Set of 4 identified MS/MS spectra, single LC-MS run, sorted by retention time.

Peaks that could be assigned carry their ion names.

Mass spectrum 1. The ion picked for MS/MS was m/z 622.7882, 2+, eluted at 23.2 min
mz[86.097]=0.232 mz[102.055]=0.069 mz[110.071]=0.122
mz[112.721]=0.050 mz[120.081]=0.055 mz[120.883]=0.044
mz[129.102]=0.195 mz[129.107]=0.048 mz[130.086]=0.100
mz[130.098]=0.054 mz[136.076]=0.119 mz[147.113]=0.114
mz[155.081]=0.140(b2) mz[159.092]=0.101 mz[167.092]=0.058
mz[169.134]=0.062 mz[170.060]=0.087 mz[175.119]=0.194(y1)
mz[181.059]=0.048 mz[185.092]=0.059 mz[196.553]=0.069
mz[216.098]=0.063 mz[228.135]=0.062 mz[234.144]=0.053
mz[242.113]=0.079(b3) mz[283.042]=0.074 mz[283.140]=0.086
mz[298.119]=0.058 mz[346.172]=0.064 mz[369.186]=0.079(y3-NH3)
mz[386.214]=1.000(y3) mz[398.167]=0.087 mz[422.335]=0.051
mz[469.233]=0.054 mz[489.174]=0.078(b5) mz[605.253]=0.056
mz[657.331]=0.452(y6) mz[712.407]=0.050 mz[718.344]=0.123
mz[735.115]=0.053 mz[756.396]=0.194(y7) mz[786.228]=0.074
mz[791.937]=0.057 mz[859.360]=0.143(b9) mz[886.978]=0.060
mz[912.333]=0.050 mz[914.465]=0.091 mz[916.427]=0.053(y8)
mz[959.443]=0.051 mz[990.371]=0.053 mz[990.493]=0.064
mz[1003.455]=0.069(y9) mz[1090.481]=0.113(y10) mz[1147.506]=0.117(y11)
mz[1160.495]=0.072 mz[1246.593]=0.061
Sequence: PGSSC(+57.02)VGVDPNR (firm, 99%)
Precursor mass error: +0.3 ppm; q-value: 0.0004; Taxon: Sparus aurata; Order not shown by the fragments: G7-D9, P10-N11

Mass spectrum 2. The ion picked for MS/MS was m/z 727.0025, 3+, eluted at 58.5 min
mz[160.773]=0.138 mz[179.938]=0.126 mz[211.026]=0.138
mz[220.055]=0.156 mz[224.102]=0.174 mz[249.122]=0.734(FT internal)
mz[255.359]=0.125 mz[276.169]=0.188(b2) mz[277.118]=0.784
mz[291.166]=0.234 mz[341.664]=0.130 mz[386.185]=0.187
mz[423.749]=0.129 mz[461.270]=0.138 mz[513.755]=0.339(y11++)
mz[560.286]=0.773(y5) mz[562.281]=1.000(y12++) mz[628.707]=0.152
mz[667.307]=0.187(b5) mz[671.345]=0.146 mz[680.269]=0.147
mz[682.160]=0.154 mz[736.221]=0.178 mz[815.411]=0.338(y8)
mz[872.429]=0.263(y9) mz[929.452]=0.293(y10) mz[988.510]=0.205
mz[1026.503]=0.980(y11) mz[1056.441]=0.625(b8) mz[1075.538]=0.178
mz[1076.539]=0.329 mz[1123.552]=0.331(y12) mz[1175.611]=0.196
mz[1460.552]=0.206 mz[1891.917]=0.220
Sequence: FKEDFTC(+57.02)QPPGGPSAPC(+57.02)GVK (good, 90%)
Precursor mass error: -0.8 ppm; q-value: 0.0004; Taxon: Sparus aurata; Order not shown by the fragments: F1-K2, E3-F5, T6-Q8, P13-A15, P16-K20

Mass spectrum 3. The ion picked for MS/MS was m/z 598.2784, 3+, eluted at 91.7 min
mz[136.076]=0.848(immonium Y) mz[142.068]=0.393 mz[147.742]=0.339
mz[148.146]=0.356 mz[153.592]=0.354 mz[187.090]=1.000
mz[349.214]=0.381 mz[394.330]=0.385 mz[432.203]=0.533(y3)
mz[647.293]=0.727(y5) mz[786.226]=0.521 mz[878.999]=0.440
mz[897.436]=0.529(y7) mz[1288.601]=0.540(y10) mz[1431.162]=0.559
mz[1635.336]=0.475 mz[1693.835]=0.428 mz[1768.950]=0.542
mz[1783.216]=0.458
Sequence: MMELYLDLHSQPC(+57.02)R (good, 85%)
Precursor mass error: +1.5 ppm; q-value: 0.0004; Taxon: Sparus aurata; Order not shown by the fragments: M1-L4, Y5-D7, L8-H9, S10-Q11, P12-R14

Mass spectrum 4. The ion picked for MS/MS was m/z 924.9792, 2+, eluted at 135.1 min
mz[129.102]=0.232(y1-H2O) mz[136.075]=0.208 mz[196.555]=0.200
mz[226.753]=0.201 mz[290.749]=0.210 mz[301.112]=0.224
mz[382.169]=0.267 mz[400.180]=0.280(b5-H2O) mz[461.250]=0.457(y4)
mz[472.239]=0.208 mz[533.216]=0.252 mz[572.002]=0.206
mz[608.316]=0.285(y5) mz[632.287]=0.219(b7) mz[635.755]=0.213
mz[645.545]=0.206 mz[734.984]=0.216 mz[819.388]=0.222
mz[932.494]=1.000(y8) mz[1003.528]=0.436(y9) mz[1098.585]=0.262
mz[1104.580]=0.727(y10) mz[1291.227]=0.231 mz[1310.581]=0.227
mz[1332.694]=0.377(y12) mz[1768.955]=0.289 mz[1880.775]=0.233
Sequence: VSSGSVDITAPLNFWAGK (good, 90%)
Precursor mass error: +1.1 ppm; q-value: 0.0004; Taxon: Sparus aurata; Order not shown by the fragments: V1-V6, P11-N13, W15-K18

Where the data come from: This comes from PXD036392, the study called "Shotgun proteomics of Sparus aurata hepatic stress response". This sample is of Sparus aurata origin. Recorded for this sample: material: liver; trial: hypoxia; time: 48 h. Peptides were produced with trypsin as the protease. The spectra were recorded on Q Exactive.